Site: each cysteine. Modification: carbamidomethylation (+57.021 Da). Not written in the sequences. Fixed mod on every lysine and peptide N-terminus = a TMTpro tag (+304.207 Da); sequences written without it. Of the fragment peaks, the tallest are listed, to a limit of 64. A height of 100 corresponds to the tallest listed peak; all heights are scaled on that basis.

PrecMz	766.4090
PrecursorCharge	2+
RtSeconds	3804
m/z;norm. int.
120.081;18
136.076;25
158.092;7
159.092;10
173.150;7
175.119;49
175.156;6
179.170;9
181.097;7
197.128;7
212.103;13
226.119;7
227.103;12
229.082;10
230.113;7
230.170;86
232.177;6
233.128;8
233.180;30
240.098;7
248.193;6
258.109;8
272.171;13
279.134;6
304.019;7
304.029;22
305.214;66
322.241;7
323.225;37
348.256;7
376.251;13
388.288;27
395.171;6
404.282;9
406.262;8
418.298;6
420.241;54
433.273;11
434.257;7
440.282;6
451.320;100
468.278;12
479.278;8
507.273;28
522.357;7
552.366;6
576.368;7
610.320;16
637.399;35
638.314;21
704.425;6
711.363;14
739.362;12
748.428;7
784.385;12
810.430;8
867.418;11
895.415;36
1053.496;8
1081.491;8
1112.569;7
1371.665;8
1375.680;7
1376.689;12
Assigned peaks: y1 at 451.32; y2 at 637.40; y6 at 1112.57; b1 at 420.24; b2 at 507.27; b3 at 638.31; b5 at 895.42; b6 at 1081.49; y3-NH3 at 748.43; a2 at 479.28; a3 at 610.32; a5 at 867.42; a6 at 1053.50; imm W at 159.09; intact tag at 305.21
Likeliest peptide: DSMEQWK
Match confidence: secure
Elemental formula: C55[13C]14H108N12[15N]4O20S
Calculated monoisotopic mass: 1530.7998 Da
Precursor error: +2.4 ppm
Share of listed intensity explained: 39%
Backbone bonds with an ion: 5 of 6
Source protein: Sterol 26-hydroxylase, mitochondrial (Cyp27a1, P17178)
Taxon: Rattus norvegicus
Precursor neutral mass: 1530.803 Da
Residues whose order the peaks leave open: E4-Q5

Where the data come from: The sample under study is from Rattus norvegicus. Protein digestion was performed with trypsin. The instrument was Q Exactive HF, and the fragmentation method was HCD.